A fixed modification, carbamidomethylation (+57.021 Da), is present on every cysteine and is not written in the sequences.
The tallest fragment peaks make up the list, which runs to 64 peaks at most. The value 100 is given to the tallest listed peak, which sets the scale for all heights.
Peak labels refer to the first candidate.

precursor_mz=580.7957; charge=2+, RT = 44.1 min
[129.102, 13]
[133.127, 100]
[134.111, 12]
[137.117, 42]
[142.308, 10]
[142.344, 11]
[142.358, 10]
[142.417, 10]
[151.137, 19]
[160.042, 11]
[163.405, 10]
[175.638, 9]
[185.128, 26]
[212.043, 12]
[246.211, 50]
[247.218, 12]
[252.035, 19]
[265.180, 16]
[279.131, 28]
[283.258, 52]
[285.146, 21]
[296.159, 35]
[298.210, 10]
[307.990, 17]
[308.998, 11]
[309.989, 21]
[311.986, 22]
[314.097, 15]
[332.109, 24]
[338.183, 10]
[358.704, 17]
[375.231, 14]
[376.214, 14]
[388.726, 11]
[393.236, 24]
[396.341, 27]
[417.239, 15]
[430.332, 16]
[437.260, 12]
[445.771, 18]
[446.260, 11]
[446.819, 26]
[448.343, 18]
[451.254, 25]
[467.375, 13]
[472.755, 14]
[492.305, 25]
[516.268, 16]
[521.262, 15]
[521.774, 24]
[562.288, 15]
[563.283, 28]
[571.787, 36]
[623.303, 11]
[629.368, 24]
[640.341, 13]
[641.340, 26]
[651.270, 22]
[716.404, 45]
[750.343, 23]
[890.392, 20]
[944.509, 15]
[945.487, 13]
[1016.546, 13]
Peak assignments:
y1 +K(+4.03)	151.137
y2 +N	265.180
y3 +Q	393.236
y4 +V	492.305
y5 +H	629.368
y6 +S	716.404
y6 2+	358.704
y8 +DL	944.509
y8 2+	472.755
y9 2+ +S	516.268
b3 +ESD	332.109
y1-H2O	133.127
y1-NH3	134.111
y3-NH3	376.214
b3-H2O	314.097
b6-H2O	651.270
b7-H2O	750.343
parent-H2O 2+	571.787
int. LSH	338.183
Peptide call: ESDLSHVQNK(+4.03)
Probability: 99%
Elemental formula: C47H73[2H]4N15O19 | Calculated monoisotopic mass: 1159.5771 Da | Precursor error: -0.2 ppm | Intensity explained: 36% | Cleavages seen: 9 of 9 | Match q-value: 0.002 | Protein match: Heterogeneous nuclear ribonucleoprotein R (HNRNPR, O43390)

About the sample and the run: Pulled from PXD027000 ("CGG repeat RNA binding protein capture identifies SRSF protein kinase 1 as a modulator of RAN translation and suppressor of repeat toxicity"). Source organism: Homo sapiens. The study captures proteins bound to CGG repeat RNA inside cells to find regulators of repeat-associated non-AUG (RAN) translation in FXTAS. HEK293T cells were SILAC-labelled, with light cells expressing a PP7-tagged AUG-nLuc control RNA, medium cells a CGG100 repeat RNA and heavy cells a GGGGCC70 repeat RNA. Tagged RNAs were pulled down via FLAG-tagged PP7 coat protein under basal conditions or after thapsigargin-induced stress, in two independent experiments. Experimental condition: strain: HEK293T; material: cells; extract: FLAG pull-down of PP7-tagged RNA. Protease for the digest: trypsin. Instrument = Orbitrap Fusion; fragmentation = HCD.